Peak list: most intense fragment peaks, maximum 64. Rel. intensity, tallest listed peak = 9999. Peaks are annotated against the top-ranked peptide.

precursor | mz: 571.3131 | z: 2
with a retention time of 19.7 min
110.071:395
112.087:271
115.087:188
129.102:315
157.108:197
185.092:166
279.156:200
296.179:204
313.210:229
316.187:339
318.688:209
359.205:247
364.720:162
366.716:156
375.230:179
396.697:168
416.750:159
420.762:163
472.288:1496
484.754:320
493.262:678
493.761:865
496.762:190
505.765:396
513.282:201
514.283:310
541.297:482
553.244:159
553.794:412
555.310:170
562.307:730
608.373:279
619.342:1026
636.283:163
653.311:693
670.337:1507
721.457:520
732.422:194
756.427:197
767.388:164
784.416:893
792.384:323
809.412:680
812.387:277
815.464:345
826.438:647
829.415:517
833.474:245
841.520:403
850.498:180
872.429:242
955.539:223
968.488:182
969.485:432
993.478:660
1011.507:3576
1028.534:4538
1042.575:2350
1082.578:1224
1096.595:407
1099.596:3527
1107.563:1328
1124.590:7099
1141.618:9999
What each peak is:
112.09  immonium R-NH3
296.18  b2-NH3
313.21  b2
316.19  y3
472.29  y4
493.26  y8++
496.76  b8-H2O++
505.77  b8++
555.31  b4
562.31  parent-H2O++
653.31  b5-NH3
670.34  b5
809.41  b6-NH3
812.39  y7-NH3
826.44  b6
829.42  y7
968.49  y8-NH3
1141.62  parent
Peptide: RRNQDRPSL, 99%
Chemical formula: C45H80N20O15 | Calculated mass: 1140.6112 Da | Error: +0.4 ppm | Matched intensity: 35% | Backbone bonds with an ion: 6 of 8 | Source protein: Ceramide synthase 2 (CERS2, Q96G23) | Protein positions: 121-129 | Protein's organism: Homo sapiens | Neutral mass: 1140.612 Da | Order not shown by the fragments: N3-Q4, P7-S8

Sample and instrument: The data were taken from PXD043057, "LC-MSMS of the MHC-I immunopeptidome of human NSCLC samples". Sample species: Homo sapiens. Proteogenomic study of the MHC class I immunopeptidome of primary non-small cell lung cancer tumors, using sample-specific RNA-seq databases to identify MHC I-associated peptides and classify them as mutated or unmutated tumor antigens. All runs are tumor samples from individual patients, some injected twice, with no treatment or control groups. Measurement was carried out with no protease digestion. These spectra were measured on orbitrap.